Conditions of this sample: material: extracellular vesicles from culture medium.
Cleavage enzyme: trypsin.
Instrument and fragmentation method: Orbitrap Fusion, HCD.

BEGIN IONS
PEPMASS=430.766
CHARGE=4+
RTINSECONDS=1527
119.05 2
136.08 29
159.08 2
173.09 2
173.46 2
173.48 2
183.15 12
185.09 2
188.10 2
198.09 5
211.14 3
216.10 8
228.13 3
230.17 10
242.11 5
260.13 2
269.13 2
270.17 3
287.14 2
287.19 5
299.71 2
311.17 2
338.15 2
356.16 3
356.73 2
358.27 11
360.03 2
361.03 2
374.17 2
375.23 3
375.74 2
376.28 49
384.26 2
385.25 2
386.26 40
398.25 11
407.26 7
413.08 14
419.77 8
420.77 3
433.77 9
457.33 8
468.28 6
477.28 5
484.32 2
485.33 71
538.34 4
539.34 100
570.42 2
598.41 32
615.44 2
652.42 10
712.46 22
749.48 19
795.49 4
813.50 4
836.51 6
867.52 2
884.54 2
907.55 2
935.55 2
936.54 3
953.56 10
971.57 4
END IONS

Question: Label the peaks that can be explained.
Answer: 376.28 is y1 +K(+229.16); 539.34 is y2 +Y; 270.17 is y2^2; 652.42 is y3 +I; 749.48 is y4 +P; 836.51 is y5 +S; 907.55 is y6 +A; 287.19 is b1 +(+229.16)-G; 386.26 is b2 +V; 485.33 is b3 +V; 598.41 is b4 +L; 712.46 is b5 +N; 813.50 is b6 +T; 884.54 is b7 +A; 971.57 is b8 +S; 795.49 is b6-18; 867.52 is b7-17; 953.56 is b8-18; 358.27 is a2; 457.33 is a3; 570.42 is a4; 159.08 is int AS; 173.09 is int TA; 183.15 is int PI-28; 185.09 is int SP; 188.10 is int NT-28; 198.09 is int NT-18; 211.14 is int PI; 216.10 is int NT; 228.13 is int LN; 242.11 is int TAS-18; 260.13 is int TAS; 269.13 is int NTA-18; 287.14 is int NTA; 374.17 is int NTAS; 136.08 is imm. Y; 230.17 is cleaved tag

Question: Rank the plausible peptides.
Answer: (+229.16)-GVVLNTASPIYK(+229.16)
Chance of being right: 99%